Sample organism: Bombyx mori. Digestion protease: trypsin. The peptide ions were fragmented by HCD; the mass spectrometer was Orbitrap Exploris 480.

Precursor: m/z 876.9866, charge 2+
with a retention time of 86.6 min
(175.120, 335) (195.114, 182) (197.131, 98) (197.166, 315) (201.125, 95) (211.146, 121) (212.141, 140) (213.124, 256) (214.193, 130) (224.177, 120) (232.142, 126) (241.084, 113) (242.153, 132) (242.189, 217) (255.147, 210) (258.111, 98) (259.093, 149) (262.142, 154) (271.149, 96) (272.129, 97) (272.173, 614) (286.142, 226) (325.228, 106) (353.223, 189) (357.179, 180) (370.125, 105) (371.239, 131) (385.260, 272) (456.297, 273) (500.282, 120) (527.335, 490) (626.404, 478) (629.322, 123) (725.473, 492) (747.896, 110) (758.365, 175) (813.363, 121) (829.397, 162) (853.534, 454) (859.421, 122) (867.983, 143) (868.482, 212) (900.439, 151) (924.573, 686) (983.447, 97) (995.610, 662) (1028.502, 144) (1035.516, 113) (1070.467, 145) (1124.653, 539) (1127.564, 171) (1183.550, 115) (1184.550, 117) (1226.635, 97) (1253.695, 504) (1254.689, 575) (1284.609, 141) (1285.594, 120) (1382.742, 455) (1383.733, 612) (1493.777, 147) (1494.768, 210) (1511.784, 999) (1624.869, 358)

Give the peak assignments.
1511.78  y14
924.57  y9
995.61  y10
272.17  y2
1254.69  y12 iso1
1124.65  y11
1253.70  y12
725.47  y7
527.34  y5
626.40  y6
1382.74  y13
853.53  y8
1624.87  y15
175.12  y1
456.30  y4
385.26  y3
242.19  b2
868.48  p-H2O++ iso1
255.15  y2-NH3
1494.77  y14-NH3
353.22  b3-H2O
758.37  b6
1127.56  b10
829.40  b7
900.44  b8
259.09  int Q[+0.9840]E
1493.78  y14-H2O
1028.50  b9
867.98  p-H2O++
242.15  int VAA
214.19  a2
629.32  b5
211.15  int LP
500.28  b4
224.18  b2-H2O
241.08  int Q[+0.9840]E-H2O
1226.64  b11
272.13  int EAA

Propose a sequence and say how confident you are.
- KIQ[+0.9840]EEEAAQVVAALPR (very high)

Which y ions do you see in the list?
y1, y2, y3, y4, y5, y6, y7, y8, y9, y10, y11, y12, y13, y14 and y15.

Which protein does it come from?
Vitellogenin (A0A8R2M827), residues 525 to 540.

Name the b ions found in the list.
b2, b4, b5, b6, b7, b8, b9, b10 and b11.